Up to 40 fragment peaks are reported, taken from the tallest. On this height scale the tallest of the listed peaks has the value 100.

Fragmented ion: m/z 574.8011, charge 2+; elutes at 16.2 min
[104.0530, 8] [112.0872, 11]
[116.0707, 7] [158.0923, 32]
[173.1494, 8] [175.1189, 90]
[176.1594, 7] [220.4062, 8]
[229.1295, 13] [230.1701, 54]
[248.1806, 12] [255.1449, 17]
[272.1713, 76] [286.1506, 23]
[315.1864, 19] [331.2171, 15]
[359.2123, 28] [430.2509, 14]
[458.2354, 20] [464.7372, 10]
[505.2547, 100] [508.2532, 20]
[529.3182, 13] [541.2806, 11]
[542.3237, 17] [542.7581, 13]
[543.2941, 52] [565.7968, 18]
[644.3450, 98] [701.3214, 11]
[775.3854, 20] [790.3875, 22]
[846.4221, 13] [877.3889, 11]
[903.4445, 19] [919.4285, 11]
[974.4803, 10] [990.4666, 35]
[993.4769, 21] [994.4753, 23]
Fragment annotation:
  175.12 y1
  505.25 y5
  790.39 y8
  359.21 b1
  430.25 b2
  529.32 b3
  644.35 b4
  775.39 b5
  846.42 b6
  903.44 b7
  974.48 b8
  158.09 y1-NH3
  229.13 y2-NH3
  286.15 y3-NH3
  331.22 a1
  565.80 prec-H2O++
  104.05 Imm-M
  112.09 Imm-R-NH3
  230.17 tag ion
Match: [TMT6plex]-EAVDMAGAR (high, 99%)
Monoisotopic mass: 1147.5858 Da
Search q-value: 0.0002
Protein match: Cobalt-precorrin-5B C(1)-methyltransferase (cbiD, A0A6P1ZG41)
Position in protein: 147-155
Observed mass: 1147.588 Da
Residues the ladder does not order: none

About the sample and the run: The sample analysed here came from Oceanidesulfovibrio marinus. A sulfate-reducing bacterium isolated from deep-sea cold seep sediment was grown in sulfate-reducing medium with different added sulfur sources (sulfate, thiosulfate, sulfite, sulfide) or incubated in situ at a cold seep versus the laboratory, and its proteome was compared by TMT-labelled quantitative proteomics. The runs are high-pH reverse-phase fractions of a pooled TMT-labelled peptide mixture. Sample details: run type: fraction series; strain: CS1; material: cells. Proteolysis was carried out with trypsin. Note that the data were acquired on Q Exactive Plus with HCD fragmentation.